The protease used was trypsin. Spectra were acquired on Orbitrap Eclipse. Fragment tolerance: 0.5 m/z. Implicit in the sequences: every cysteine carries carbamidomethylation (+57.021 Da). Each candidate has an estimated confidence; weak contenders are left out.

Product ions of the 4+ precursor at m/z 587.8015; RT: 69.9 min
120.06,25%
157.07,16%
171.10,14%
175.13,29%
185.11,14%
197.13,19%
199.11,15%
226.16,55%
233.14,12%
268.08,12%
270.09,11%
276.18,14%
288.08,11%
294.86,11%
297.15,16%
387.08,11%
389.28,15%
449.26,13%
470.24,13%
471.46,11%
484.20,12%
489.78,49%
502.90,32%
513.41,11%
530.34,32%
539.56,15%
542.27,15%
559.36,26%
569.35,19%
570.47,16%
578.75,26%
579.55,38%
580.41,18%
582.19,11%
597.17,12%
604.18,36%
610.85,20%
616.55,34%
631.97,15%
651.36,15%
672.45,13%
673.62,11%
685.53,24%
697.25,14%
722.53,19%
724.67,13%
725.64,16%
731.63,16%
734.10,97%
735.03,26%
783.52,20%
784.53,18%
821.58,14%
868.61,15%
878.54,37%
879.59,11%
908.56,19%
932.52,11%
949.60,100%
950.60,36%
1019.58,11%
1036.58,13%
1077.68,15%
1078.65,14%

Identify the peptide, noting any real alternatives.
DTAVEAPVVPYGLQSVAAMHHR (99%)

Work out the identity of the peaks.
175.13 [y1]; 449.26 [y3]; 580.41 [y4]; 651.36 [y5]; 722.53 [y6]; 821.58 [y7]; 908.56 [y8]; 1036.58 [y9]; 604.18 [y11^2+]; 685.53 [y12^2+]; 734.10 [y13^2+]; 489.78 [y13^3+]; 569.35 [b6-18]; 559.36 [a6]; 783.52 [b8 or y14^2+]

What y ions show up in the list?
y1, y3, y4, y5, y6, y7, y8, y9, y11, y12 and y13.

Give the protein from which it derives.
Uncharacterized protein (TGME49_244470, S8GFE9), residues 2445 to 2466.

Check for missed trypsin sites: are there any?
None were missed.

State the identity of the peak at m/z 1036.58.
For m/z 1036.58, the assignment is y9: the last 9 residues (QSVAAMHHR), charge 1+.